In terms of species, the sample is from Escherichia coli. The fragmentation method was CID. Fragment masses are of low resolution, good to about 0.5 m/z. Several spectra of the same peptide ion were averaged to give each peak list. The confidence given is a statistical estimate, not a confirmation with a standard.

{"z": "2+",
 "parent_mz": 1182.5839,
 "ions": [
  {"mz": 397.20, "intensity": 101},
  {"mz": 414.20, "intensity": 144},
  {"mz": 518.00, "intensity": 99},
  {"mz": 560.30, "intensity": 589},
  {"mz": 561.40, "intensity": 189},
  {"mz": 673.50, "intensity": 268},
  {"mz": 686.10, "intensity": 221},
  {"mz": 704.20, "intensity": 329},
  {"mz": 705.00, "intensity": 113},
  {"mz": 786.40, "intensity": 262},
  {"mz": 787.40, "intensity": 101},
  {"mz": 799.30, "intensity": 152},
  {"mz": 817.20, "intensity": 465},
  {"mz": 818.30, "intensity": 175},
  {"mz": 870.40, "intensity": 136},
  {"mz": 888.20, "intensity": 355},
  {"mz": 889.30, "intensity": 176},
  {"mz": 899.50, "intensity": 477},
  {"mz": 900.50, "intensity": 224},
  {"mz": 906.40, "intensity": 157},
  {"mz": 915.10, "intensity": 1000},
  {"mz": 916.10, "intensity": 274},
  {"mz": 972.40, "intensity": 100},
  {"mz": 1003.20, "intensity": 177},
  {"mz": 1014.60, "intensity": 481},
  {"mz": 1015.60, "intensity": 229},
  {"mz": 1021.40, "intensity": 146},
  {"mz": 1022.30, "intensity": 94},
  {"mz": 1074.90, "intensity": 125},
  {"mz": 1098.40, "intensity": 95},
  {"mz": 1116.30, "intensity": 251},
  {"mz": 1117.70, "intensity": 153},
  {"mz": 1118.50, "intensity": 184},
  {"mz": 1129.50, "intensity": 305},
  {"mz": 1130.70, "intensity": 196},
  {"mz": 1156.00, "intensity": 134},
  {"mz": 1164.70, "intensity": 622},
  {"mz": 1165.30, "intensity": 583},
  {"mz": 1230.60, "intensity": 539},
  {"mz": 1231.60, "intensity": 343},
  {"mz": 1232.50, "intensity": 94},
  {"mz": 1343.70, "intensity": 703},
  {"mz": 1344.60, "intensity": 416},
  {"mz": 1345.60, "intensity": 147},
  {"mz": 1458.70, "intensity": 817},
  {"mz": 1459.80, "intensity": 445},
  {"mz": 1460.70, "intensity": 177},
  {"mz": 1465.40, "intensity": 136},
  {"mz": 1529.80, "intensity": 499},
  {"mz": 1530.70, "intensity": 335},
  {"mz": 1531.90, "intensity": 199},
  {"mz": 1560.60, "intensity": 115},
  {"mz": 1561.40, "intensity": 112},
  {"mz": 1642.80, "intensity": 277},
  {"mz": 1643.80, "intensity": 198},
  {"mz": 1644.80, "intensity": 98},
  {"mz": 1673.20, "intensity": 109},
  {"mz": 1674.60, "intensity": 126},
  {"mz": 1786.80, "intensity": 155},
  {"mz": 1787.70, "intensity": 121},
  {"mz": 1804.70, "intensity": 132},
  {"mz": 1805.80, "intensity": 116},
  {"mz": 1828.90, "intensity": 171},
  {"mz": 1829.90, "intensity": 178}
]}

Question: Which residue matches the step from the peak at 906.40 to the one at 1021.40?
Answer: The step is 115.00; aspartate (D) has residue mass 115.03 and matches it.

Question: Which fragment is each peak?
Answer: [(397.20, "y3"), (560.30, "y4"), (786.40, "y6"), (899.50, "y7"), (1014.60, "y8"), (1129.50, "y9"), (1230.60, "y10"), (1343.70, "y11"), (1458.70, "y12"), (1529.80, "y13"), (1642.80, "y14"), (1828.90, "y16"), (915.10, "y16^2"), (972.40, "y17^2"), (1118.50, "y20^2"), (906.40, "b9"), (1021.40, "b10"), (1465.40, "b14"), (1804.70, "b17"), (704.20, "b7-H2O"), (817.20, "b8-H2O"), (1560.60, "b15-H2O"), (1786.80, "b17-H2O"), (561.40, "y4+i"), (787.40, "y6+i"), (818.30, "b8-H2O+i"), (900.50, "y7+i"), (1015.60, "y8+i"), (1022.30, "b10+i"), (1130.70, "y9+i"), (1231.60, "y10+i"), (1344.60, "y11+i"), (1459.80, "y12+i"), (1530.70, "y13+i"), (1561.40, "b15-H2O+i"), (1643.80, "y14+i"), (1787.70, "b17-H2O+i"), (1805.80, "b17+i"), (1829.90, "y16+i")]

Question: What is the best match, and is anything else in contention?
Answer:
1) ESGFDGELADLTDDILIYHLK (99%)

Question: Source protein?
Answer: Protein YihD (yihD, P0ADP9), residues 35 to 55.

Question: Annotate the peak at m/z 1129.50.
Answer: The ion at m/z 1129.50 is y9, corresponding to the last 9 residues (DDILIYHLK), charge 1+.

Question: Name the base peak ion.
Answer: m/z 915.10 corresponds to y16^2, i.e. the last 16 residues (GELADLTDDILIYHLK), charge 2+.

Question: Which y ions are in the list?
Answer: y3, y4, y6, y7, y8, y9, y10, y11, y12, y13, y14, y16, y17 and y20.